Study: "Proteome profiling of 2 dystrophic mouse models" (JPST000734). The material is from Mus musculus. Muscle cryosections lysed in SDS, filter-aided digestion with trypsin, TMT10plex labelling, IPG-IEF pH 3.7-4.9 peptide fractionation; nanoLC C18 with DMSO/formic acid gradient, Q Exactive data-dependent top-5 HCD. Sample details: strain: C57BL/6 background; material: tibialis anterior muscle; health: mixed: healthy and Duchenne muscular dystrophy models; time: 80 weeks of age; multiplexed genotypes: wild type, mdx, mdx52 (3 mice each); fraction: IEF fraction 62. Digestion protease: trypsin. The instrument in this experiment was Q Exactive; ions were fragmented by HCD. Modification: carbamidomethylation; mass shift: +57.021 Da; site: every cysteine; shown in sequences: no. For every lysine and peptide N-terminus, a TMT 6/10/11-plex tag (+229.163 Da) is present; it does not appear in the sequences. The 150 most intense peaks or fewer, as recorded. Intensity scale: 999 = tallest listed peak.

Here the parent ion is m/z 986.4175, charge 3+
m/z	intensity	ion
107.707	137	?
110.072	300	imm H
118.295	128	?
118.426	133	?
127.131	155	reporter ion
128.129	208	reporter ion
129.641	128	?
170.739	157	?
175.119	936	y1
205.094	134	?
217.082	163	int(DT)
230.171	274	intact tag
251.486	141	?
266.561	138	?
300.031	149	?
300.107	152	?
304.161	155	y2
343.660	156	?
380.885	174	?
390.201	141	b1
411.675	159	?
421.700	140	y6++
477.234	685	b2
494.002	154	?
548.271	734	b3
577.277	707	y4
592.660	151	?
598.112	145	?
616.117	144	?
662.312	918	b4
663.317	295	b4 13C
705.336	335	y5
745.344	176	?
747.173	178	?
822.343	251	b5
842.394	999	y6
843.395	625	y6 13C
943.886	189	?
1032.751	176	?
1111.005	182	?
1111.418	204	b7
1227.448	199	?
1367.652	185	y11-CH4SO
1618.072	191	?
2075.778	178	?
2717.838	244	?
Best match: CSANCCEDTQASM[Oxidation]QQVHQCIER [near certain]
PTMs: oxidation on M13 | Theoretical neutral mass: 2956.2193 Da | Precursor error: +3.8 ppm | Share of listed intensity explained: 67% | Backbone bonds with an ion: 11 of 21 | Source protein: Protein FAM136A (Fam136a, Q9CR98) | Residues: 35-56 | Organism: Mus musculus | Neutral mass: 2956.231 Da